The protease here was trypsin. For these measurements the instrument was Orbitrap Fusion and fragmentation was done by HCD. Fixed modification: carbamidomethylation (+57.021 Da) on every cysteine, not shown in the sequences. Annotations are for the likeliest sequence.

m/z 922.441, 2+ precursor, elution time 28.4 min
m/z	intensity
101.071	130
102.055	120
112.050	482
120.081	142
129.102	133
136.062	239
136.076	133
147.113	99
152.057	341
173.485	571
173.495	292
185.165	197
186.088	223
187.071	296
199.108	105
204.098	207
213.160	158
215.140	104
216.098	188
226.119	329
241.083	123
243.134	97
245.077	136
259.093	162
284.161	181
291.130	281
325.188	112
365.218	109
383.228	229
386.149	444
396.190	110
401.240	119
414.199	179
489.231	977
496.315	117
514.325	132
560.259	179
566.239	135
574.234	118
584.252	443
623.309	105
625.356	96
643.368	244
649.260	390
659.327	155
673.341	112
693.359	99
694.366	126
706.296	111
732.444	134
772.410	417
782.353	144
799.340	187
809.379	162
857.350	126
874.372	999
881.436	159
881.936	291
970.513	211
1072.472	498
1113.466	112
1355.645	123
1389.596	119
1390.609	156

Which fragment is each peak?
204.098 (y2 +QG); 291.130 (y3 +S); 489.231 (y5 +PT); 649.260 (y6 +C); 874.372 (y8 +PQ); 1072.472 (y10 +PT); 213.160 (b2 +VI); 401.240 (b4 +ST); 514.325 (b5 +L); 643.368 (b6 +E); 772.410 (b7 +E); 970.513 (b9 +PT); 1355.645 (b12 +PQC); 186.088 (y2-H2O); 187.071 (y2-NH3); 857.350 (y8-NH3); 383.228 (b4-H2O); 496.315 (b5-H2O); 625.356 (b6-H2O); 185.165 (a2); 199.108 (int(PT)); 215.140 (int(TL)); 216.098 (int(SQ)); 226.119 (int(PQ)); 241.083 (int(EE-H2O)); 243.134 (int(LE)); 259.093 (int(EE)); 386.149 (int(PQC)); 414.199 (int(PTSQ)); 584.252 (int(PTPQC)); 101.071 (Imm-Q); 102.055 (Imm-E)

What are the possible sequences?
1. VISTLEEPTPQCPTSQG - 0.99

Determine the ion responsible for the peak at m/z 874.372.
mz=874.372; ion=y8; description=the last 8 residues (PQCPTSQG), charge 1+

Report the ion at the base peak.
m/z 874.372 corresponds to y8, i.e. the last 8 residues (PQCPTSQG), charge 1+.